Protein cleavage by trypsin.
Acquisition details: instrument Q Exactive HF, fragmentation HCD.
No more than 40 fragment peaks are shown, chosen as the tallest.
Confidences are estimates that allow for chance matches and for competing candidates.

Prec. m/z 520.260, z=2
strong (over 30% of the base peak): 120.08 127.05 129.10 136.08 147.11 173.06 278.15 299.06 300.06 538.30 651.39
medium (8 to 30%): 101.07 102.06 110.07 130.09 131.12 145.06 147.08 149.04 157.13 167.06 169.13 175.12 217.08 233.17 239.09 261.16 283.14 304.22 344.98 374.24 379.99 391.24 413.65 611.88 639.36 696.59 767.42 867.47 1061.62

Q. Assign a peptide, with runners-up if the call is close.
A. GDSELFLMK - very high, 99%

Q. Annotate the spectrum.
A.
* 147.11 = y1
* 278.15 = y2
* 391.24 = y3
* 538.30 = y4
* 651.39 = y5
* 867.47 = y7
* 173.06 = b2
* 129.10 = y1-18
* 130.09 = y1-17
* 145.06 = a2
* 374.24 = int LFL
* 102.06 = imm(E)
* 120.08 = imm(F)

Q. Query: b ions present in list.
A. b2.

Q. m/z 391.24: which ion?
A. Identity of m/z 391.24: y3 - the last 3 residues (LMK), charge 1+.

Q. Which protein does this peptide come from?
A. Fascin (FSCN1, Q16658), residues 371 to 379.